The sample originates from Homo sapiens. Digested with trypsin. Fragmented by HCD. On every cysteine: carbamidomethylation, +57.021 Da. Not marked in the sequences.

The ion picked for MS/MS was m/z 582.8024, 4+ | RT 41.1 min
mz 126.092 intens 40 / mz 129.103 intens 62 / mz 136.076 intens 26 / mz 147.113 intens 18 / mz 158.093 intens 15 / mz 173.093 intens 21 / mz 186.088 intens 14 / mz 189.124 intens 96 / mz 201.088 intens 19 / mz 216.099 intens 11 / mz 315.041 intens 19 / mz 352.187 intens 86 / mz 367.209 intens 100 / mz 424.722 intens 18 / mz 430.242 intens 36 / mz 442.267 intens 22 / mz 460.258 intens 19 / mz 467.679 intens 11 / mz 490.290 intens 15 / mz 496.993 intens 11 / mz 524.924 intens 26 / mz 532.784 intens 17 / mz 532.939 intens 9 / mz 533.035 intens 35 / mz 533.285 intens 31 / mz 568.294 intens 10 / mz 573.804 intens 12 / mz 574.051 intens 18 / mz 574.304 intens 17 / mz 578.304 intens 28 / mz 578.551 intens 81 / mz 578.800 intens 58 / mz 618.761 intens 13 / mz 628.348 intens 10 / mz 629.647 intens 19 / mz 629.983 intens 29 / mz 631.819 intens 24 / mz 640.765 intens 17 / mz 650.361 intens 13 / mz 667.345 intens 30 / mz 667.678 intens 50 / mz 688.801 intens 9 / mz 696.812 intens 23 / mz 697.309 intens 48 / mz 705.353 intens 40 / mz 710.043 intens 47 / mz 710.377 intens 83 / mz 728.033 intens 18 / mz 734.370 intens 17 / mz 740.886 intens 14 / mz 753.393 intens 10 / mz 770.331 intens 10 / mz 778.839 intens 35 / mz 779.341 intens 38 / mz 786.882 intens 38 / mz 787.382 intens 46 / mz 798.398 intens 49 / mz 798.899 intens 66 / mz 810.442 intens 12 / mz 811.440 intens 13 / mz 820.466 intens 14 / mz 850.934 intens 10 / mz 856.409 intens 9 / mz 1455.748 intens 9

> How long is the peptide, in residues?
19 residues.

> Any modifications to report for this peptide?
No, there is none to report.

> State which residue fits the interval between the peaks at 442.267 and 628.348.
With a residue mass of 186.079, tryptophan (W) matches the gap of 186.081.

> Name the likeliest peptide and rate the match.
AEKIWKYFGKNDDDKLTEK (0.99)

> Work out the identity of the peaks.
129.103 = y_1-H2O | 136.076 = immonium Y | 147.113 = y_1 | 173.093 = a_2 | 201.088 = b_2 | 367.209 = y_6^2+ | 424.722 = y_7^2+ | 442.267 = b_4 | 460.258 = b_7^2+ | 490.290 = y_4 | 524.924 = y_13^3+ | 532.784 = y_17^4+ | 533.035 = y_17^4+ 13C | 533.285 = y_17^4+ 13C2 | 578.304 = prec-H2O^4+ | 578.551 = prec-NH3^4+ | 578.800 = prec-NH3^4+ 13C | 628.348 = b_5 | 629.647 = y_15^3+ | 629.983 = y_15^3+ 13C | 631.819 = y_11^2+ | 667.345 = y_16^3+ | 667.678 = y_16^3+ 13C | 705.353 = y_12^2+ | 710.043 = y_17^3+ | 710.377 = y_17^3+ 13C | 728.033 = b_18^3+ | 740.886 = b_12^2+ | 786.882 = y_13^2+ | 787.382 = y_13^2+ 13C | 798.398 = b_13^2+ | 798.899 = b_13^2+ 13C | 850.934 = y_14^2+